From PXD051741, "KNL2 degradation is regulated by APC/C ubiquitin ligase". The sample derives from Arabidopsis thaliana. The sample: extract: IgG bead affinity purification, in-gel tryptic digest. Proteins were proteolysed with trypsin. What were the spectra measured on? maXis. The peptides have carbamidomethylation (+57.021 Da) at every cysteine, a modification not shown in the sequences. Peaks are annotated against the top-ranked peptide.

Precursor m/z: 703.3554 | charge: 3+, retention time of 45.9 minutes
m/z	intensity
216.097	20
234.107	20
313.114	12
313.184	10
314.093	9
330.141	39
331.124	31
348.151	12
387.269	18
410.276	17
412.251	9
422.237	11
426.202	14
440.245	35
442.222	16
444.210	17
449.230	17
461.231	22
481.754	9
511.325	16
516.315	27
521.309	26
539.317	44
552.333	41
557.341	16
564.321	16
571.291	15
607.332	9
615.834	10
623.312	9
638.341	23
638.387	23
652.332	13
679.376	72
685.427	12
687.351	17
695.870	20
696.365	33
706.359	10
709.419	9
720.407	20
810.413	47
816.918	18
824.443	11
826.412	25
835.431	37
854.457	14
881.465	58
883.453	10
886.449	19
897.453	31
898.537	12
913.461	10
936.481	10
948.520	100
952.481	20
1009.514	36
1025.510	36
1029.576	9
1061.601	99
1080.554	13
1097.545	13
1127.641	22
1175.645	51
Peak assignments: 387.269 (y3); 412.251 (a5); 422.237 (b5-H2O); 440.245 (b5); 516.315 (y4); 521.309 (b6-H2O); 539.317 (b6); 638.387 (b7); 679.376 (y5); 709.419 (b8); 810.413 (y6); 824.443 (b9); 881.465 (b10); 952.481 (y8); 1009.514 (y9); 1080.554 (y10)
Peptide call: VSGPVVVADGM(+15.99)AGAAMYELVR, probability 98%
Mods: oxidation on M11 | Molecular formula: C91H150N24O29S2 | Calculated monoisotopic mass: 2107.0442 Da | Intensity explained: 30% | Cleavages seen: 13 of 20 | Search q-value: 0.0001 | Order not fixed by the main ion series: V1-V5, L19-R21